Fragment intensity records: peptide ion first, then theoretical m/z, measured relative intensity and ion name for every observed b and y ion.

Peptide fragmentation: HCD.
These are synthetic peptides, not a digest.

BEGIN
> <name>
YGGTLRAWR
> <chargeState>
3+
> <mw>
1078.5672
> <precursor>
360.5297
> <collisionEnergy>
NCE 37
#m/z  RA  annotation
175.119  1.00  y1
221.092  0.04  b2
294.672  0.08  y4²⁺
351.214  0.12  y5²⁺
360.195  0.03  b7²⁺
361.198  0.28  y2
401.738  0.06  y6²⁺
430.248  0.13  y7²⁺
432.235  0.79  y3
458.759  0.88  y8²⁺
END

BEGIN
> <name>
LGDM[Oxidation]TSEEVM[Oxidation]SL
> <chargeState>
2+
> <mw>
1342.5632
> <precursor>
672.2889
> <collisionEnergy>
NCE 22
#m/z  RA  annotation
132.102  0.23  y1
219.134  1.00  y2
366.169  0.61  y3
433.175  0.06  b4
465.238  0.14  y4
534.223  0.08  b5
594.280  0.09  y5
723.323  0.08  y6
750.297  0.20  b7
879.340  0.35  b8
978.408  0.77  b9
1125.444  0.69  b10
1212.476  0.10  b11
END

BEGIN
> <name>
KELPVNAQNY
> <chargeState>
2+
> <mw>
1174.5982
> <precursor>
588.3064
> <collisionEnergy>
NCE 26
#m/z  RA  annotation
182.081  0.29  y1
258.145  0.06  b2
296.124  0.48  y2
341.200  0.06  b6²⁺
371.229  1.00  b3
376.719  0.15  b7²⁺
424.183  0.10  y3
440.748  0.05  b8²⁺
468.282  0.03  b4
495.220  0.05  y4
497.769  0.14  b9²⁺
567.350  0.28  b5
609.263  0.06  y5
681.393  0.17  b6
752.430  0.15  b7
805.384  0.29  y7
880.489  0.29  b8
918.468  0.02  y8
994.532  0.12  b9
END

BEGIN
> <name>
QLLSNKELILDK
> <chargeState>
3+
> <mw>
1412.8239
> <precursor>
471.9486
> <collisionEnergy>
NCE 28
#m/z  RA  annotation
147.113  0.33  y1
188.116  0.01  y3²⁺
242.150  0.07  b2
244.658  0.05  y4²⁺
262.140  0.35  y2
301.200  0.01  y5²⁺
355.234  0.02  b3
375.224  0.54  y3
407.227  0.03  b7²⁺
429.768  0.09  y7²⁺
463.769  0.01  b8²⁺
486.790  0.19  y8²⁺
488.308  0.45  y4
530.306  1.00  y9²⁺
586.848  0.80  y10²⁺
601.392  0.41  y5
634.366  0.04  b11²⁺
643.390  0.14  y11²⁺
730.435  0.30  y6
858.529  0.06  y7
972.572  0.03  y8
1059.604  0.04  y9
END

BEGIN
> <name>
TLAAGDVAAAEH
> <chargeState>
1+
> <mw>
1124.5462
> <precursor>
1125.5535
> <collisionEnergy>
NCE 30
#m/z  RA  annotation
215.139  0.18  b2
356.156  0.54  y3
427.194  0.83  y4
498.231  1.00  y5
628.330  0.35  b7
699.367  0.35  b8
770.404  0.18  b9
840.385  0.22  y9
911.422  0.18  y10
END

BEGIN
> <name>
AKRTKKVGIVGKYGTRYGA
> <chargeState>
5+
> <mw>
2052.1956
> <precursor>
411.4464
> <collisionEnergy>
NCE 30
#m/z  RA  annotation
147.076  0.06  y2
200.139  0.02  b2
271.520  0.03  b7³⁺
290.527  0.07  b8³⁺
293.195  0.03  b5²⁺
310.140  0.04  y3
328.222  0.26  b9³⁺
356.240  0.04  b3
357.243  0.18  b6²⁺
357.858  0.04  y10³⁺
361.245  0.03  b10³⁺
380.252  0.01  b11³⁺
394.190  0.06  y7²⁺
406.777  0.22  b7²⁺
422.950  0.03  b12³⁺
435.288  0.43  b8²⁺
458.238  0.19  y8²⁺
466.241  0.12  y4
477.305  0.02  b13³⁺
486.749  0.82  y9²⁺
491.830  0.68  b9²⁺
536.283  0.61  y10²⁺
541.364  0.13  b10²⁺
566.661  0.02  y16³⁺
567.289  0.18  y5
569.875  0.14  b11²⁺
582.028  0.02  b16³⁺
585.383  0.10  b5
592.825  0.05  y11²⁺
621.336  0.15  y12²⁺
624.310  1.00  y6
633.922  0.04  b12²⁺
670.870  0.02  y13²⁺
713.478  0.04  b6
787.373  0.82  y7
812.547  0.02  b7
869.568  0.01  b8
915.468  0.03  y8
972.490  0.08  y9
1071.558  0.02  y10
END

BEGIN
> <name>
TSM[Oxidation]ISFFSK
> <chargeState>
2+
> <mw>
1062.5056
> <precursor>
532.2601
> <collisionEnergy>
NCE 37
#m/z  RA  annotation
147.113  0.31  y1
189.087  0.30  b2
234.145  0.76  y2
336.122  0.17  b3
381.213  0.64  y3
438.220  0.03  y7²⁺
528.282  0.30  y4
615.314  1.00  y5
728.398  0.76  y6
875.433  0.17  y7
962.465  0.05  y8
END

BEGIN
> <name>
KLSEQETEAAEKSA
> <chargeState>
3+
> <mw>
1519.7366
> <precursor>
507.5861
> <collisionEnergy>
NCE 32
#m/z  RA  annotation
177.087  0.18  y2
242.186  0.20  b2
253.134  0.12  y5²⁺
288.653  0.10  y6²⁺
293.663  0.05  b5²⁺
305.182  0.62  y3
329.218  0.12  b3
358.185  0.07  b6²⁺
408.709  0.15  b7²⁺
434.225  0.60  y4
458.261  0.23  b4
473.230  0.03  b8²⁺
505.262  0.90  y5
576.299  1.00  y6
586.320  0.50  b5
705.341  0.43  y7
715.362  0.60  b6
716.352  0.20  b13²⁺
806.389  0.15  y8
816.410  0.28  b7
935.432  0.02  y9
945.452  0.28  b8
1016.490  0.07  b9
1087.527  0.02  b10
1216.569  0.02  b11
END